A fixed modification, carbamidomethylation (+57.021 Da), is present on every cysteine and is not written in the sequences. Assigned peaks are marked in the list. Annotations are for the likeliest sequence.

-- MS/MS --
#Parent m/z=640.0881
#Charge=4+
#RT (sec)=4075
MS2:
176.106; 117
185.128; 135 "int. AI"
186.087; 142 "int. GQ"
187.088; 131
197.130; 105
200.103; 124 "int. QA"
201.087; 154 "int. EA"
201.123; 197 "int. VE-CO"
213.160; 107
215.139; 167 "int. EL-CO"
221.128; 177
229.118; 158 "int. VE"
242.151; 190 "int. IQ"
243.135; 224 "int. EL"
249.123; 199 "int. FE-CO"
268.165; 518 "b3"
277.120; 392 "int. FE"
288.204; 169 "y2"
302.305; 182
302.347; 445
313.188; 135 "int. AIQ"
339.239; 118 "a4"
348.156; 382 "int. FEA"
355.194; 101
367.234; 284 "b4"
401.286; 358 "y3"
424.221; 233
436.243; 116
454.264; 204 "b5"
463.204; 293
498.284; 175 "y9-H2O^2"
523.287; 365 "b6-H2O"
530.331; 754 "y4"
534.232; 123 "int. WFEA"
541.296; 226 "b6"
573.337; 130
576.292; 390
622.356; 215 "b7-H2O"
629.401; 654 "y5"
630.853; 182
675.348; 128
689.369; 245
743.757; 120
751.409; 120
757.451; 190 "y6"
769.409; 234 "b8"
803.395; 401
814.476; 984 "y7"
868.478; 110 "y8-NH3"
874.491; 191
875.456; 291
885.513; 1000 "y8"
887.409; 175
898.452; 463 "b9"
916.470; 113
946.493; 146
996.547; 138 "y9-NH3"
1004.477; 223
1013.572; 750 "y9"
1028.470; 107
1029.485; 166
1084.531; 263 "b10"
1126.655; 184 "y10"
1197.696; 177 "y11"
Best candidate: PAVVSSVEEWFEAIQAGQVELIR (prob. 99%)
Modifications: none
Formula: C116H181N29O36
Monoisotopic mass: 2556.3224 Da
Matched intensity: 69%
Bond coverage: 17 of 22
Observed mass: 2556.323 Da
Order not shown by the fragments: P1-V3, V7-E8, F11-E12, I22-R23

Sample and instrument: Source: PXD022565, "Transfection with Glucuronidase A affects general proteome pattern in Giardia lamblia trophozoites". Sample organism: Giardia duodenalis assemblage B. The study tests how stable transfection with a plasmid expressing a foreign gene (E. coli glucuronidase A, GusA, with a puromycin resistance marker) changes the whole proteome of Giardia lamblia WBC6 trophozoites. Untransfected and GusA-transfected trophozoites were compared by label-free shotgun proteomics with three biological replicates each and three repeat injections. Conditions of this sample: strain: WBC6; material: trophozoites; genotype: wild type (untransfected); medium: modified TYI-S-33. Peptides were produced with trypsin as the protease. Fragment spectra were generated by HCD and measured on Q Exactive HF.